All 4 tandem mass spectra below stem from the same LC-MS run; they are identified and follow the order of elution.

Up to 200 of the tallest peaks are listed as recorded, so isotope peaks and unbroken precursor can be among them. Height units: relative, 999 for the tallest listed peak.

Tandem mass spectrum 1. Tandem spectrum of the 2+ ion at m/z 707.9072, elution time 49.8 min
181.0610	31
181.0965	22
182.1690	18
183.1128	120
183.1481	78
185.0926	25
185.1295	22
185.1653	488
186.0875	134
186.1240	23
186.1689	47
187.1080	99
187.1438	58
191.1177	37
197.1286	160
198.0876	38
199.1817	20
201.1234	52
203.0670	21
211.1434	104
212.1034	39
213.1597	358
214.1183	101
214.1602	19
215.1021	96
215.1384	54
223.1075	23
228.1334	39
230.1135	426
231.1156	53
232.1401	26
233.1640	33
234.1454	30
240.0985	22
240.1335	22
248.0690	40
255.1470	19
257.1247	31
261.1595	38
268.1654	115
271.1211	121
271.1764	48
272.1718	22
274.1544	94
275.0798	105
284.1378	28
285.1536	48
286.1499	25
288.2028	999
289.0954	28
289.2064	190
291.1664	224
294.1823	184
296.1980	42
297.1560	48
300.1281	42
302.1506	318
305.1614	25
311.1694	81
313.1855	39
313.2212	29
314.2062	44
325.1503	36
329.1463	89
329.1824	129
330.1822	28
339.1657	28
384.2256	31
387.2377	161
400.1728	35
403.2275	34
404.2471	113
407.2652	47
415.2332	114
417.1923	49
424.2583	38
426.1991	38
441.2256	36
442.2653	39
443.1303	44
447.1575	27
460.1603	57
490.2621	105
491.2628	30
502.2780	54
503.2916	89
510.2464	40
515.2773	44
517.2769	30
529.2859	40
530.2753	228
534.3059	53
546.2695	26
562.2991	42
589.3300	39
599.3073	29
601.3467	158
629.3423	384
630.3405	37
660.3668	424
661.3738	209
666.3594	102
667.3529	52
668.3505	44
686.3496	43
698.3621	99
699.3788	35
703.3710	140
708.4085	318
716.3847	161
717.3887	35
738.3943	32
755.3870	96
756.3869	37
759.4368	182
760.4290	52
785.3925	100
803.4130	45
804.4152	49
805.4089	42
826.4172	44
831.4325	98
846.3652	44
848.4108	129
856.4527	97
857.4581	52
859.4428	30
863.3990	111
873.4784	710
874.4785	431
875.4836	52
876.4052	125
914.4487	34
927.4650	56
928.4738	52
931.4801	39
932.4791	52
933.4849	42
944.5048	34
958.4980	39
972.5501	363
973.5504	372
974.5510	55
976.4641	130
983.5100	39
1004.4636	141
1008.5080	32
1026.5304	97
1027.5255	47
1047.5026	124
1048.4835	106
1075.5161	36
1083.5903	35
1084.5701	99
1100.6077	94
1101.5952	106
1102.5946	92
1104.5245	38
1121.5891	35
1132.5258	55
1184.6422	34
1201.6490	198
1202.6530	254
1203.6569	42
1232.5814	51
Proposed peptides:
1. LVTQVNVAVSDLR at M+1 0.99
Mods: none | Intensity explained: 40% | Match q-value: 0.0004 | Protein: Cytoplasmic dynein 2 heavy chain 1 (LMXM_33_4160, E9B5L1) | Residues the ladder does not order: L1-V2, L12-R13
Peak identities: y2+ = 288.2028; y8+ = 873.4784; a2+ = 185.1653; y8+ M+1 = 874.4785; y6+ = 660.3668; y9+ M+1 = 973.5504; y9+ = 972.5501; b2+ = 213.1597; y11+ M+1 = 1202.6530; y6+ M+1 = 661.3738; y11+ = 1201.6490; y2+ M+1 = 289.2064; y7+ = 759.4368; internal VTQ = 329.1824; y4+ = 490.2621; y8-NH3+ = 856.4527; y10+ = 1100.6077; internal VTQ-H2O = 311.1694; y9+ M+2 = 974.5510; y8+ M+2 = 875.4836; y8-NH3+ M+1 = 857.4581; y2-NH3+ = 271.1764; internal NVA = 285.1536; a2+ M+1 = 186.1689; b3+ = 314.2062; y11+ M+2 = 1203.6569; b3-H2O+ = 296.1980; b4+ = 442.2653; y5+ = 589.3300; internal VNV = 313.1855; b4-H2O+ = 424.2583; y3+ = 403.2275; internal VNVA = 384.2256; y4+ M+1 = 491.2628; internal VTQ M+1 = 330.1822

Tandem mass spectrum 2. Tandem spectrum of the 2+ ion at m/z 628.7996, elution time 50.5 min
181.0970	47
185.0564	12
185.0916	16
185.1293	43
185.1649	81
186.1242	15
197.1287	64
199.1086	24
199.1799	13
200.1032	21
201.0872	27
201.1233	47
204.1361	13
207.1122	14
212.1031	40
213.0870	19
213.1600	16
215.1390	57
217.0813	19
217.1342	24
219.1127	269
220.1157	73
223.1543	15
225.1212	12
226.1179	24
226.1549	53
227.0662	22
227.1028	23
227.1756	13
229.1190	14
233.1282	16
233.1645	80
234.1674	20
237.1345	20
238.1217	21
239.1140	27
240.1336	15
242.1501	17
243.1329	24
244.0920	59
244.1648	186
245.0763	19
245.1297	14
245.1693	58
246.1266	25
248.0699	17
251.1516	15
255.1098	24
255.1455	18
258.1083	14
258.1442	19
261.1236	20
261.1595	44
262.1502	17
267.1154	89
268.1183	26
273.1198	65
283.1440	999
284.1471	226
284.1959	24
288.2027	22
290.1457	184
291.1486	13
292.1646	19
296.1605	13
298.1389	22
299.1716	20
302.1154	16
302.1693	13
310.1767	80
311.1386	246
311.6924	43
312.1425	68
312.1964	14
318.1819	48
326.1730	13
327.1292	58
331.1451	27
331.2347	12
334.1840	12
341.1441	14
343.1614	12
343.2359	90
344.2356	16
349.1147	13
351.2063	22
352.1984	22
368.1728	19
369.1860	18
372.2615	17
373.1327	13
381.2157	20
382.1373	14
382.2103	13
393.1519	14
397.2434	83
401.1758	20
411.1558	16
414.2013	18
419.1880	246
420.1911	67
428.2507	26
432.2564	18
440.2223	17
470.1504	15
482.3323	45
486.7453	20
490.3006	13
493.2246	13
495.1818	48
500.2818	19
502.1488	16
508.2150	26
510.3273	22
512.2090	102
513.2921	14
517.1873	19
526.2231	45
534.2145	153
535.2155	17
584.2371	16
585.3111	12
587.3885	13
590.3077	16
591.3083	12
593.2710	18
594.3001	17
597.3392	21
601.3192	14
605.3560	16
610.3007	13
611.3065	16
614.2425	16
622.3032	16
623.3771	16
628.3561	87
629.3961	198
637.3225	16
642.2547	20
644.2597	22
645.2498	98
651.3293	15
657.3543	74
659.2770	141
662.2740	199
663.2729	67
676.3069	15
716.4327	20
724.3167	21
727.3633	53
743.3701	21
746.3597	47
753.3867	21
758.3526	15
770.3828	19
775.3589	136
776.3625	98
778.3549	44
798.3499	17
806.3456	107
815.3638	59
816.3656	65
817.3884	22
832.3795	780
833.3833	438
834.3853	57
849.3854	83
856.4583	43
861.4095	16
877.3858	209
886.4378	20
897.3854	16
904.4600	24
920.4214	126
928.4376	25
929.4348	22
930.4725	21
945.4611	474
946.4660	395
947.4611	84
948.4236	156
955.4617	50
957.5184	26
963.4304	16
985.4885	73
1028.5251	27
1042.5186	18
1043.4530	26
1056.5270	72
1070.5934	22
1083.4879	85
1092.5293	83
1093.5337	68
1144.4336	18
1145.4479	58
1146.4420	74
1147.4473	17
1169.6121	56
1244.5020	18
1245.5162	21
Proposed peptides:
1. YFLGLQDEDR at M+1 0.99
Mods: none | Intensity explained: 50% | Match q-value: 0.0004 | Protein: Soluble NSF attachment protein, SNAP family protein (LMXM_02_0310, E9AJJ4) | Residues the ladder does not order: D9-R10
Peak identities: a2+ = 283.1440; y7+ = 832.3795; y8+ = 945.4611; y7+ M+1 = 833.3833; y8+ M+1 = 946.4660; b2+ = 311.1386; y3+ = 419.1880; a2+ M+1 = 284.1471; y5+ = 662.2740; y2+ = 290.1457; y4+ = 534.2145; y6+ = 775.3589; y5-NH3+ = 645.2498; y6+ M+1 = 776.3625; y8+ M+2 = 947.4611; y9+ = 1092.5293; internal FL-CO = 233.1645; b2+ M+1 = 312.1425; y9+ M+1 = 1093.5337; y3+ M+1 = 420.1911; y5+ M+1 = 663.2729; y2-NH3+ = 273.1198; internal QD = 244.0920; y7+ M+2 = 834.3853; internal FLG = 318.1819; internal FL = 261.1595; y8-NH3+ = 928.4376; internal LGL = 284.1959; y8-NH3+ M+1 = 929.4348; internal DE-H2O = 227.0662; y5-H2O+ = 644.2597; y3-H2O+ = 401.1758; internal FL-CO M+1 = 234.1674; internal GLQ = 299.1716; internal DE-CO = 217.0813; y4-NH3+ = 517.1873; internal DE = 245.0763; internal GLQD = 414.2013; internal LQ = 242.1501; y4+ M+1 = 535.2155; internal QDE = 373.1327; y2+ M+1 = 291.1486

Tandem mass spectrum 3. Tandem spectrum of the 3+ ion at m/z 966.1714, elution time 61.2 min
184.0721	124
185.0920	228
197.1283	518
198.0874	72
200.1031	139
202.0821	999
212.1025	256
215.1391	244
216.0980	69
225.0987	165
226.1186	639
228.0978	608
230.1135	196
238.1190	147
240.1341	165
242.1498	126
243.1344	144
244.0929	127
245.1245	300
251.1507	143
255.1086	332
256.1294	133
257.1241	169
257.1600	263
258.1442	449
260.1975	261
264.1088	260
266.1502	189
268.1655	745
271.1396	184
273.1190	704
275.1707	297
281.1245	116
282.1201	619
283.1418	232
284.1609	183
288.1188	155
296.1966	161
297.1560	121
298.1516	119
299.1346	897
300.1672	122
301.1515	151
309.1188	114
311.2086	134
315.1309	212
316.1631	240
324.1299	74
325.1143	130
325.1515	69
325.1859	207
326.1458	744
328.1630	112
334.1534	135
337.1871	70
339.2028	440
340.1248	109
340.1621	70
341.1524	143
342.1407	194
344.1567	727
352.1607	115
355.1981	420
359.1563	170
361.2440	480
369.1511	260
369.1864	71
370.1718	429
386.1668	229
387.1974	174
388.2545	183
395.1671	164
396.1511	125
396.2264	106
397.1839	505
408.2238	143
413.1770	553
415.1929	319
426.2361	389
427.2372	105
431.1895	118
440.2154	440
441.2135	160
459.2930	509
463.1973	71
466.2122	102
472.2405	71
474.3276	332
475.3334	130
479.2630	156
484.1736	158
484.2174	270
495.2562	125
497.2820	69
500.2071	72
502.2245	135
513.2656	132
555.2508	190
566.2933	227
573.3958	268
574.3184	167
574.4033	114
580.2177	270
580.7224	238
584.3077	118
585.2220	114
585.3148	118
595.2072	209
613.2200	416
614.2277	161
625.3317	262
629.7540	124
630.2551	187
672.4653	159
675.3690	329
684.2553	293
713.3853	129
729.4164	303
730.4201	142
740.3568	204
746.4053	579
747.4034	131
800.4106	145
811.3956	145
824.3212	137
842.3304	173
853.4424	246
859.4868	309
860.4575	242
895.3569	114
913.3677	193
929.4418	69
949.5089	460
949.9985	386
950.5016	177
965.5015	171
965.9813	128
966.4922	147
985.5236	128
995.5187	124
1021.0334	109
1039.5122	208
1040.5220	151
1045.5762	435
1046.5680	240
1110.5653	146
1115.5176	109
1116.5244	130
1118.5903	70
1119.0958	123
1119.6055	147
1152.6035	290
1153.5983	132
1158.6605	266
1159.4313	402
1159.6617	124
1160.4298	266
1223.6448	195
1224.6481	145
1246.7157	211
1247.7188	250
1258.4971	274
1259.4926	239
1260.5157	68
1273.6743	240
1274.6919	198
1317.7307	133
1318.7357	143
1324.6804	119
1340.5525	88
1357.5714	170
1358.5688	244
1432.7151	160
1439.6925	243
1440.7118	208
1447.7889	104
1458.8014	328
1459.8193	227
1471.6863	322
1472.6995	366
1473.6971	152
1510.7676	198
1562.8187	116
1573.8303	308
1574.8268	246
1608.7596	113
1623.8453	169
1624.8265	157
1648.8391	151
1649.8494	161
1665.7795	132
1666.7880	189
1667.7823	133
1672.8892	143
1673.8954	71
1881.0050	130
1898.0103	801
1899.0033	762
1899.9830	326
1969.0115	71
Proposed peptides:
1. SGGAAASASPVAAPQVDGKDIWLATDALQK at M+1 0.99
Mods: none | Intensity explained: 42% | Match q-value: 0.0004 | Protein: Trypanin-like protein (LMXM_34_1810, E9B658) | Residues the ladder does not order: S1-G3, A8-S9, P10-A12, P14-Q15, G18-K19, Q29-K30
Peak identities: b3+ = 202.0821; y17+ = 1898.0103; y17+ M+1 = 1899.0033; internal PVA = 268.1655; b5-H2O+ = 326.1458; b5+ = 344.1567; b4+ = 273.1190; y7+ = 746.4053; y4+ = 459.2930; b6-H2O+ = 397.1839; y17++ = 949.5089; y2-NH3+ = 258.1442; internal PVAA = 339.2028; internal PQVD = 440.2154; y9+ = 1045.5762; internal ASPV = 355.1981; b4-H2O+ = 255.1086; y6+ = 675.3690; y13+ = 1458.8014; b6+ = 415.1929; y8+ = 859.4868; y14+ = 1573.8303; a4+ = 245.1245; y2+ = 275.1707; b25-H2O++ = 1152.6035; b7-H2O+ = 484.2174; y10+ = 1158.6605; y2-H2O+ = 257.1600; internal PQVDGK = 625.3317; internal AAS-H2O = 212.1025; y14+ M+1 = 1574.8268; a5+ = 316.1631; y11+ = 1273.6743; internal PQV = 325.1859; internal AAS = 230.1135; b8-H2O+ = 555.2508; internal SPV-H2O = 266.1502; internal GAAA = 271.1396; y3+ = 388.2545; internal SPV = 284.1609; a6+ = 387.1974; internal ATDA = 359.1563; internal GGAA = 257.1241; y5+ = 574.3184; internal AAP = 240.1341; internal ATD = 288.1188; internal DGK = 301.1515; internal ASP-H2O = 238.1190; y21++ M+2 = 1119.6055; y15+ = 1672.8892; internal GAA = 200.1031; b7+ = 502.2245; internal ASP = 256.1294; y7+ M+1 = 747.4034; y17-NH3+ = 1881.0050; internal VAA = 242.1498; y10+ M+1 = 1159.6617; b3-H2O+ = 184.0721; y21++ M+1 = 1119.0958; internal APQ = 297.1560; internal APQV = 396.2264; y15+ M+1 = 1673.8954; y18+ = 1969.0115; y21++ = 1118.5903

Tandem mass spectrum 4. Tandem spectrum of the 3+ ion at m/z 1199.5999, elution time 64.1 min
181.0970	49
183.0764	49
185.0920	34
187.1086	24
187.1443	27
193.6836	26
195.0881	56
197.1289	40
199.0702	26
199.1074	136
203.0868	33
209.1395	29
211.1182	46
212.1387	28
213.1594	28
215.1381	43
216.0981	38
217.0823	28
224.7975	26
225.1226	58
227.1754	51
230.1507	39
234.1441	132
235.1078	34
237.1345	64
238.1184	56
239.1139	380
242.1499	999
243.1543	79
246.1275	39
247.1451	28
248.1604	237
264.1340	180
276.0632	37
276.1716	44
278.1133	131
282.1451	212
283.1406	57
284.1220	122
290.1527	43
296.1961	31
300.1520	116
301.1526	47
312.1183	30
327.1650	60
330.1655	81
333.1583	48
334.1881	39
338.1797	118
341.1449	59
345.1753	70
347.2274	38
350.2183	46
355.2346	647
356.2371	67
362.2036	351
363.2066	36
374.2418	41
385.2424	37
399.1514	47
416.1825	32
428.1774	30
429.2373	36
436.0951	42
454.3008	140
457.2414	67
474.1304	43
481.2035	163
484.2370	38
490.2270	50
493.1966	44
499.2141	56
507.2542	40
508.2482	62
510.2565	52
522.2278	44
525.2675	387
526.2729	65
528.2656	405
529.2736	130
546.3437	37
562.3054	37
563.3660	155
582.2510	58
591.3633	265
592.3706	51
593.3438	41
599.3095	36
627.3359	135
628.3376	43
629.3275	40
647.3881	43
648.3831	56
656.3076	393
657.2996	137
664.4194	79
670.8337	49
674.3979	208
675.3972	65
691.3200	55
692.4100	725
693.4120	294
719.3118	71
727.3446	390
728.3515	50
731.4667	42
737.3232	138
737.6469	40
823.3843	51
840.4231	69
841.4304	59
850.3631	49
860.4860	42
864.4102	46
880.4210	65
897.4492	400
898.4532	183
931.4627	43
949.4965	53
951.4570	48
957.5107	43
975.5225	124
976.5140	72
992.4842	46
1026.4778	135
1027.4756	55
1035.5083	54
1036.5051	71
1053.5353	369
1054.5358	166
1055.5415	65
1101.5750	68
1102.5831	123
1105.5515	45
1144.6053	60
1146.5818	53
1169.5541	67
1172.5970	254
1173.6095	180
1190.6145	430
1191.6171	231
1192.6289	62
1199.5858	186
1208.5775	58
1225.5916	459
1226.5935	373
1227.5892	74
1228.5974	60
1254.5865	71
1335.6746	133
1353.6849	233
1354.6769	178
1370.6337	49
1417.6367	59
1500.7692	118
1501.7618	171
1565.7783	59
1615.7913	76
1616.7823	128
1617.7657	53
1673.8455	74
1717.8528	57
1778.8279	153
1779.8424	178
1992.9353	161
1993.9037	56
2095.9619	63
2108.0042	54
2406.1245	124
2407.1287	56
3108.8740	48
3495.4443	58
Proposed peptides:
1. LQLVHTPADGSAPTTLDVYDFKGDGVGLAMYNTK at M+2 0.99
Mods: none | Intensity explained: 71% | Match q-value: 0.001 | Protein: Isocitrate dehydrogenase [NADP] (LMXM_10_0290, E9AN39) | Residues the ladder does not order: L1-Q2, P7-D9, G10-A12, P13-L16, D17-V18, D20-F21, G23-D24, G25-V26, T33-K34
Peak identities: b2+ = 242.1499; b6+ = 692.4100; b3+ = 355.2346; y12+ = 1225.5916; b12+ = 1190.6145; internal PTTLD = 528.2656; y8+ = 897.4492; y5+ = 656.3076; y6+ = 727.3446; y4+ = 525.2675; internal HT = 239.1139; y12+ M+1 = 1226.5935; y10+ = 1053.5353; y3+ = 362.2036; b6+ M+1 = 693.4120; b5+ = 591.3633; b12-H2O+ = 1172.5970; y2+ = 248.1604; y13+ = 1353.6849; b12+ M+1 = 1191.6171; b6-H2O+ = 674.3979; y8+ M+1 = 898.4532; b12-H2O+ M+1 = 1173.6095; y16+ M+1 = 1779.8424; y13+ M+1 = 1354.6769; y10+ M+1 = 1054.5358; y18+ = 1992.9353; a5+ = 563.3660; y16+ = 1778.8279; b4+ = 454.3008; internal TP = 199.1074; internal PTTLDV = 627.3359; y13-H2O+ = 1335.6746; internal YN = 278.1133; internal PTTLD M+1 = 529.2736; y15+ M+1 = 1616.7823; b9+ = 975.5225; b11-H2O+ M+1 = 1102.5831; internal PAD = 284.1220; internal VHT = 338.1797; internal TLD = 330.1655; b2+ M+1 = 243.1543; y15+ = 1615.7913; y12+ M+2 = 1227.5892; y10-NH3+ = 1036.5051; y3-NH3+ = 345.1753; y7+ = 840.4231; b11-H2O+ = 1101.5750; b3+ M+1 = 356.2371; y4+ M+1 = 526.2729; b6-H2O+ M+1 = 675.3972; y8-NH3+ = 880.4210; y10+ M+2 = 1055.5415; internal VH = 237.1345; b12+ M+2 = 1192.6289; y12+ M+3 = 1228.5974; y7+ M+1 = 841.4304; internal PADG = 341.1449; b2-NH3+ = 225.1226; internal PADGSA = 499.2141; b5+ M+1 = 592.3706; y6+ M+1 = 728.3515; internal TP-H2O = 181.0970; internal KGD = 301.1526; internal LVH = 350.2183; internal HT-CO = 211.1182; internal FK = 276.1716; internal DVYD = 493.1966; internal TL = 215.1381; internal PTTLDV M+1 = 628.3376; b9-H2O+ = 957.5107; y4-H2O+ = 507.2542; internal TL-H2O = 197.1289; y2-H2O+ = 230.1507; internal NT = 216.0981; internal TLDV = 429.2373; y3+ M+1 = 363.2066; internal AM = 203.0868; internal PADGS = 428.1774; internal VH-CO = 209.1395; internal LV = 213.1594; internal TL-CO = 187.1443

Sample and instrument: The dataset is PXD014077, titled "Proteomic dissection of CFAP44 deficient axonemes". The origin of the sample is Leishmania mexicana MHOM/GT/2001/U1103. Sample conditions: strain: MHOM/GT/2001/U1103 Cas9 T7; material: flagellar skeletons (axonemes) of promastigotes; genotype: parental (Cas9 T7); extract: detergent- and salt-insoluble flagellar skeleton fraction. Digestion of the proteins employed trypsin. Setup: Q Exactive, HCD.